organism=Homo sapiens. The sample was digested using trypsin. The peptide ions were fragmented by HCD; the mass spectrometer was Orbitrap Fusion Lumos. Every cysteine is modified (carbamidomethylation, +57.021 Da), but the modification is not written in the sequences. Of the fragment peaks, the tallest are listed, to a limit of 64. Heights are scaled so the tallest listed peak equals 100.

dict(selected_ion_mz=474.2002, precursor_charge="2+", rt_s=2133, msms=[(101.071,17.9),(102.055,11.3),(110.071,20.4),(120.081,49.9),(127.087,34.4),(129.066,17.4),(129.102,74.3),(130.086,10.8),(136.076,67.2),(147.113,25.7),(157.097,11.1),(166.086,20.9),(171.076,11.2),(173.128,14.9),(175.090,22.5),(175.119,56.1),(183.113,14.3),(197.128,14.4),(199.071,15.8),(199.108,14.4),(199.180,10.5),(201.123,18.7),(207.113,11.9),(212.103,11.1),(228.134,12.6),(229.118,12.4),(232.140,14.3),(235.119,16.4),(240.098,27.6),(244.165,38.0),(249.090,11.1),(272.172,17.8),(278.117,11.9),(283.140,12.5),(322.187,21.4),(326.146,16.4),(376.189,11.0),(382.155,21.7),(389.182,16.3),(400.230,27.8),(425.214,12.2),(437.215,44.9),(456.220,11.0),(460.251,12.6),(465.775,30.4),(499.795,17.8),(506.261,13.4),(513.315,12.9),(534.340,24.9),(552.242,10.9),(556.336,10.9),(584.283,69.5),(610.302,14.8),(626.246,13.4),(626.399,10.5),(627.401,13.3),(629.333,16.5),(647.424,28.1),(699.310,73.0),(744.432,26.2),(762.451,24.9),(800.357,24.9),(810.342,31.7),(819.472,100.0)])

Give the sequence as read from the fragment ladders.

The precursor at m/z 474.2002 with charge 2+ has a neutral mass of 946.386 Da.

y ions, from the C-terminus, starting at water plus a proton (19.018):
y1 166.086: +147.068 = F
y2 322.187: +156.101 = R
y3 437.215: +115.028 = D
y4 584.283: +147.068 = F
y5 699.310: +115.027 = D
y6 800.357: +101.047 = T
Last y ion to whole peptide (MH+): 147.04 = M(+15.99)

Sequence matched: M[+15.9949]TDFDRF (theoretical mass 946.385 Da).

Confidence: confident
Explained peaks:
120.08 → F immonium
166.09 → y(1)
249.09 → b(2)
322.19 → y(2)
437.22 → y(3)
584.28 → y(4)
699.31 → y(5)
800.36 → y(6)